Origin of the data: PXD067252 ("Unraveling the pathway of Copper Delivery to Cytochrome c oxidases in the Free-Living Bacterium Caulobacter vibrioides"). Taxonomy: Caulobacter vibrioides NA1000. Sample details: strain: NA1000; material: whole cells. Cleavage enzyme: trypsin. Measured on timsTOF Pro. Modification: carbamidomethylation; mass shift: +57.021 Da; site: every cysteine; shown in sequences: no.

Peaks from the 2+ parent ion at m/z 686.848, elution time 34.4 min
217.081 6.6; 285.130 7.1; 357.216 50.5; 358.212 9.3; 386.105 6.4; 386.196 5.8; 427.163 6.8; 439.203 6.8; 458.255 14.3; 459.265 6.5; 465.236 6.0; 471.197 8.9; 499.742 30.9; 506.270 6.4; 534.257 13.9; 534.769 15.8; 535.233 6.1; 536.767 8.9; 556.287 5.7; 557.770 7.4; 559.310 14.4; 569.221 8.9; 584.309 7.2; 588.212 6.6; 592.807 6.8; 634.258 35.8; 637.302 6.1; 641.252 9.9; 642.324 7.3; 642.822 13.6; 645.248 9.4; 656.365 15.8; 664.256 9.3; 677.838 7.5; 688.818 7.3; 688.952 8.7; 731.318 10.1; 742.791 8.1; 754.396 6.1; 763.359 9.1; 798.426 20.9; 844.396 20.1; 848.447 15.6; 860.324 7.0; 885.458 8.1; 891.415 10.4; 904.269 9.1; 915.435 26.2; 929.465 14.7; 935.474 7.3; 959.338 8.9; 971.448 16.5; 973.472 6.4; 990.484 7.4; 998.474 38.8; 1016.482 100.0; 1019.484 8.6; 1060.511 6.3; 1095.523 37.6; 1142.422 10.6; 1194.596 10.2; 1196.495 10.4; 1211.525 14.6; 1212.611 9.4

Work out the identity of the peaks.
[(357.22, "y4"), (458.26, "y5 +T"), (634.26, "b5"), (731.32, "b6 +P"), (844.40, "b7 +L"), (915.44, "b8 +A"), (1016.48, "b9 +T"), (1212.61, "b11 +PV"), (642.32, "b12²⁺ +A"), (998.47, "b9-H2O"), (499.74, "b9-H2O²⁺"), (1095.52, "b10-H2O"), (1194.60, "b11-H2O"), (677.84, "prec-H2O²⁺"), (471.20, "internal FHGE")]

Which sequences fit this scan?
YFHGEPLATPVAA
Chance of being right: 0.99